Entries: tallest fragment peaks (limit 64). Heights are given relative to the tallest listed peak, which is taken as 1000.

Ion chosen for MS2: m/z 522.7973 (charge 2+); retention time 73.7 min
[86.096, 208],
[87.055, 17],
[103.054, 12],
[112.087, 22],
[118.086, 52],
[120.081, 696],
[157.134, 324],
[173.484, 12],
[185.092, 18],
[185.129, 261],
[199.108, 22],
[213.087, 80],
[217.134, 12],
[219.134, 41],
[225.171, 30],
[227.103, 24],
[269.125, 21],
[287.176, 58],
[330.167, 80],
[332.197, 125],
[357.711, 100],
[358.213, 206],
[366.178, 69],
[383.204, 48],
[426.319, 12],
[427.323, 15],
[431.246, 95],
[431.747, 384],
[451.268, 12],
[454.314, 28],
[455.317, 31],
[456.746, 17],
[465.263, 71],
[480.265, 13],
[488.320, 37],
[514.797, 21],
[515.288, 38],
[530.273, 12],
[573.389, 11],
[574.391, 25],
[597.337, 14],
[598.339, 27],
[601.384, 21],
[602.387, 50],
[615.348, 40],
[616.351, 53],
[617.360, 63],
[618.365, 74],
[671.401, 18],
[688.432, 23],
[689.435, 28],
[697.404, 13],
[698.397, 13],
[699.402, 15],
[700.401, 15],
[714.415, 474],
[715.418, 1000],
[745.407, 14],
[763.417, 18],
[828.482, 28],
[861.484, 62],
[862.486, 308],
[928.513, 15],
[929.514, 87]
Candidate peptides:
  RLALFNPDV [85%]
PTMs: none
Chemical formula: C48H77N13O13
Calculated monoisotopic mass: 1043.5764 Da
Mass error: +3.5 ppm
Explained intensity: 41%
Bonds covered: 4 of 8
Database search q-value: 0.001
Organism: Homo sapiens
Measured neutral mass: 1043.580 Da
Fragment assignments: 118.09 y1+, 330.17 y3+, 454.31 b4+, 601.38 b5+, 715.42 b6+, 358.21 b6++, 698.40 b6-NH3+, 426.32 a4+, 573.39 a5+, 86.10 imm L/I, 87.06 imm N, 112.09 imm R-NH3, 120.08 imm F
Likely co-fragmented peptide: ALFPERITV (2+, m/z 523.31): 185.13 b2+, 219.13 y2+, 332.20 b3+, 488.32 y4+, 617.36 y5+, 714.42 y6+, 861.48 y7+

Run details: The sample was taken from Homo sapiens. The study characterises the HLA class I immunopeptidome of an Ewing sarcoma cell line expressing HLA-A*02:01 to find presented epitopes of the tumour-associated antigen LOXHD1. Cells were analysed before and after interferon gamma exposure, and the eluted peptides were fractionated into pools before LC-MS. The samples were not digested with a protease. Acquisition: HCD on Orbitrap Fusion.